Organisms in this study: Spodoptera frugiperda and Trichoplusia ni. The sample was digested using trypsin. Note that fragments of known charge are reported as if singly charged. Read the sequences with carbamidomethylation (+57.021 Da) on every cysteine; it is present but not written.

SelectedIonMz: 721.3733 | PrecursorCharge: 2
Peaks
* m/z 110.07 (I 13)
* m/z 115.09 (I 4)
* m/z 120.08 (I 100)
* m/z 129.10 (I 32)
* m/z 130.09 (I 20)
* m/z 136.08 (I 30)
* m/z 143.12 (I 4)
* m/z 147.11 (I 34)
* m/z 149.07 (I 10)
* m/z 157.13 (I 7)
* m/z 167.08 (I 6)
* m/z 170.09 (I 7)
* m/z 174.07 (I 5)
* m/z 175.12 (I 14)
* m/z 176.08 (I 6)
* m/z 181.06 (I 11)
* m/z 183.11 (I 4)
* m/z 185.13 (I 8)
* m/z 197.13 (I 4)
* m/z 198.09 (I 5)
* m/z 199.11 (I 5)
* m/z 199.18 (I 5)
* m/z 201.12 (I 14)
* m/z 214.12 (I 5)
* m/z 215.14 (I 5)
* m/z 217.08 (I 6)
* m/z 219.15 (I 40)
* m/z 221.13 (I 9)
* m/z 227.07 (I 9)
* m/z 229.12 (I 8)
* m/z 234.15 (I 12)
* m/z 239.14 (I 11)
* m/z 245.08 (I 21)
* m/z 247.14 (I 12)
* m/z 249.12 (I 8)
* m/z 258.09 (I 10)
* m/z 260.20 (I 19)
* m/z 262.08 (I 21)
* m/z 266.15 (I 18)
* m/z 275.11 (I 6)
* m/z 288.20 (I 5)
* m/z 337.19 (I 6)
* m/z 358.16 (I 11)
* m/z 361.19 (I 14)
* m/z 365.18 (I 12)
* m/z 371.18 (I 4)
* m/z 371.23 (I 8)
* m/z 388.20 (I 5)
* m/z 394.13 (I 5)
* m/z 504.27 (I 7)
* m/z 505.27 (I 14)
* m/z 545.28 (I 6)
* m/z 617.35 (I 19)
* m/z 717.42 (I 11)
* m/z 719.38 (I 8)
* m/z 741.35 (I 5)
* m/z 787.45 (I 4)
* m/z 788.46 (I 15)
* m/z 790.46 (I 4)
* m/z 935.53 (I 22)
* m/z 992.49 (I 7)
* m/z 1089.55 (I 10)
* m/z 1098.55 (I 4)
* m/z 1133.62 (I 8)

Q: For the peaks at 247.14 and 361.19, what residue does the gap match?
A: Peak-to-peak difference 114.05; matches asparagine (N), residue mass 114.04.

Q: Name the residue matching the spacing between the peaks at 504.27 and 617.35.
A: Taking the difference yields 113.08, in agreement with leucine or isoleucine (L/I), residue mass 113.08.

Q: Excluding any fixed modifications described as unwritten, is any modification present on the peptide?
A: Yes. Reportable: oxidation on M4.

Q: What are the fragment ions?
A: 147.11 y1+ +K, 260.20 y2+ +L, 504.27 y4+ +DE, 617.35 y5+ +L, 787.45 y7+ +AV, 247.14 b2+ +FV, 361.19 b3+ +N, 129.10 y1-H2O+, 130.09 y1-NH3+, 371.23 y3-H2O+, 219.15 a2+, 358.16 int LDE, 120.08 imm F

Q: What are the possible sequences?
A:
* FVNM[+15.9949]FAVLDELK (confidence 0.99)